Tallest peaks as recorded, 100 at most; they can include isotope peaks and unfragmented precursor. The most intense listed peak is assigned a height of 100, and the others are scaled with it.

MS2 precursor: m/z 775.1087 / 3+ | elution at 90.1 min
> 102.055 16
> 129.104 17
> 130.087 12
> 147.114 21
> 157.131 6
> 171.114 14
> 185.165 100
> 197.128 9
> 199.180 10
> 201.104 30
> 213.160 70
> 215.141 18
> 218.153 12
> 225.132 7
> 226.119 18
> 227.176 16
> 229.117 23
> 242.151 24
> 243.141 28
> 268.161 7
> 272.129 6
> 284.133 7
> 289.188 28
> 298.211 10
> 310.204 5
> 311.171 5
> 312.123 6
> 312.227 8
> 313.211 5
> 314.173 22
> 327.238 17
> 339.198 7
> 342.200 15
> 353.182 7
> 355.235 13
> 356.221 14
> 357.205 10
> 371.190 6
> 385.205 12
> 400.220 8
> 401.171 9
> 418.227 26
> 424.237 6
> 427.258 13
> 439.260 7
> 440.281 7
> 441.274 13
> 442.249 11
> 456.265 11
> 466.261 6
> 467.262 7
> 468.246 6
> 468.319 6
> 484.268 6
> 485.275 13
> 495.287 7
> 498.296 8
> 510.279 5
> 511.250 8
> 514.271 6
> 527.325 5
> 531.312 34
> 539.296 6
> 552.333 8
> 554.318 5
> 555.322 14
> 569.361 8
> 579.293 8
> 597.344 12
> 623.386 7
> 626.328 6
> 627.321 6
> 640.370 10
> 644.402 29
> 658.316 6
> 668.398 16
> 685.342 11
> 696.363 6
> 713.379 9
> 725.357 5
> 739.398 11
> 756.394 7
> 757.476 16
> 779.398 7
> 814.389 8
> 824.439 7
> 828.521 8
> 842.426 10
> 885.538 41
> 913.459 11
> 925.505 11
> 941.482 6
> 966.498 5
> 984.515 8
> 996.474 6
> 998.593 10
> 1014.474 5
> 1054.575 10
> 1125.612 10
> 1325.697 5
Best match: LVVELNKEEAAELGALLLEAAK (secure)
Mods: none
Theoretical neutral mass: 2322.3046 Da
Cleavages seen: 16 of 21
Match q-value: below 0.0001
From protein: DUF3117 domain-containing protein (Cgl1114, Q8NRD8)
Residues: 34-55
Protein's organism: Corynebacterium glutamicum
Residues whose order the peaks leave open: L1-V2, L5-N6, K7-E9, A11-E12
Peak annotations:
185.165 a2
213.160 b2
885.538 y9
531.312 y5
201.104 y4-NH3++
644.402 y6
289.188 y3
418.227 y4
242.151 internal LGA
229.117 internal VE
314.173 internal AEL
147.114 y1
668.398 b6
757.476 y7
102.055 imm E
227.176 internal LL
342.200 internal VEL
171.114 internal LG
555.322 y11-H2O++
441.274 b4
355.235 internal LGAL
485.275 internal ELNK
427.258 internal LLEA
130.087 y1-NH3
218.153 y2
385.205 internal AAEL
739.398 b14-H2O++
298.211 internal ALL
1054.575 b9
1125.612 b10
199.180 internal LL-CO
312.227 b3
828.521 y8
400.220 y4-H2O
371.190 internal AELG
1325.697 b12

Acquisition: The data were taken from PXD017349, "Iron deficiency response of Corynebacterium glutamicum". Sample organism: Corynebacterium glutamicum ATCC 13032. Sample conditions: strain: ATCC 13032; genotype: wild type; material: cells; medium: glucose minimal medium; time: late exponential phase; treatment: regular iron; dose: 36 µM iron. The protease used was trypsin. For these measurements the instrument was TripleTOF 6600.